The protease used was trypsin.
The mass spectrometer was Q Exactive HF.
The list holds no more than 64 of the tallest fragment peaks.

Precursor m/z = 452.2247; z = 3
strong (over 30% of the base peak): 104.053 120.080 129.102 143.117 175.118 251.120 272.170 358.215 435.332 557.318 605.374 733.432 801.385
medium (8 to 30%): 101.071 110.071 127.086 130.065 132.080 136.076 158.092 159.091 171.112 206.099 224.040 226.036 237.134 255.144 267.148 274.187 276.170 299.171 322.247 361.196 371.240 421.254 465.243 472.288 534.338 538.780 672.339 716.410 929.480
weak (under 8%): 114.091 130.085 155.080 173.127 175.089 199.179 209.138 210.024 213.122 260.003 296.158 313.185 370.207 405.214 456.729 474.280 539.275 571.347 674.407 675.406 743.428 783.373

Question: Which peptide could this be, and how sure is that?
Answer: MFFKEDWVPR
P(correct): 0.99

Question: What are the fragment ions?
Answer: {"175.118": "y1+", "272.170": "y2+", "371.240": "y3+", "557.318": "y4+", "672.339": "y5+", "801.385": "y6+", "929.480": "y7+", "465.243": "y7++", "538.780": "y8++", "158.092": "y1-NH3+", "255.144": "y2-NH3+", "783.373": "y6-H2O+", "456.729": "y7-NH3++", "251.120": "a2+", "405.214": "int(FKE)", "104.053": "imm. M", "120.080": "imm. F", "159.091": "imm. W"}
Looks chimeric with: GIQALFVR (2+), giving b2+ 171.112, y2+ 274.187, b3+ 299.171, b4+ 370.207, y3+ 421.254, y4+ 534.338, y5+ 605.374, y6+ 733.432